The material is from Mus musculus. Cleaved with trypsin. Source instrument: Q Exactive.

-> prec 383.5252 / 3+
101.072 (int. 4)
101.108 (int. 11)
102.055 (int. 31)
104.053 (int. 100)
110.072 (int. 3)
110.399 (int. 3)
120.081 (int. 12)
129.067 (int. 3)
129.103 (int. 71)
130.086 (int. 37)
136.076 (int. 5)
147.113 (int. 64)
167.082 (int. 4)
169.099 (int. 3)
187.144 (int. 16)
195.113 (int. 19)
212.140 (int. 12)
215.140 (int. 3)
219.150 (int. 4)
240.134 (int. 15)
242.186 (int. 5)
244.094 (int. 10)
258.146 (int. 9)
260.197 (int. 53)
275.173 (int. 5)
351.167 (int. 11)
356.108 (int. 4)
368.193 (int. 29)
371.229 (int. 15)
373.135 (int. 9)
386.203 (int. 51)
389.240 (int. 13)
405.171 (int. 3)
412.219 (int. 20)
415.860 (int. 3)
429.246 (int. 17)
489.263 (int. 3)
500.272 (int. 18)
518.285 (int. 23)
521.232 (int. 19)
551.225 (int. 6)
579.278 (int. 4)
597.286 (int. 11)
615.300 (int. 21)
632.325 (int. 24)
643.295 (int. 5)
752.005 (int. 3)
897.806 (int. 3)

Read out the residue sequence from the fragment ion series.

Converting the precursor at m/z 383.5252 (3+) to neutral mass gives 1147.554 Da.

y fragments, read from the C-terminus, starting with one water and one proton (19.018):
y1 147.113: +128.095 = K
y2 260.197: +113.084 = L/I
y3 389.240: +129.043 = E
y4 518.285: +129.045 = E
y5 632.325: +114.040 = N
Gap between the last y ion and the whole peptide (MH+): 516.24 = a gap, left open

From the N-terminus, the b series, with one proton (1.007) as its origin:
b2 258.146: +257.139 = maybe E + K, or R + T; order not shown
b3 386.203: +128.057 = Q

From b 386.203, y 632.325 and the neutral mass: 131.04 = M

Reading, N- to C-terminus: <257.139>QMNEELK (unresolved stretches are given as masses). L is written for L/I.

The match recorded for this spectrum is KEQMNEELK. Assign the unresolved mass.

The gap of 257.139 is KE, calculated 257.138.
Whole peptide: calculated 1147.554 Da, measured 1147.554.

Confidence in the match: confident
Peak assignments: 101.072 = immonium Q, 101.108 = a1, 102.055 = immonium E, 104.053 = immonium M, 129.103 = y1-H2O, 130.086 = y1-NH3, 147.113 = y1, 240.134 = b2-H2O, 242.186 = y2-H2O, 244.094 = int(NE), 258.146 = b2, 260.197 = y2, 368.193 = b3-H2O, 371.229 = y3-H2O, 373.135 = int(NEE), 386.203 = b3, 389.240 = y3, 500.272 = y4-H2O, 518.285 = y4, 615.300 = y5-NH3, 632.325 = y5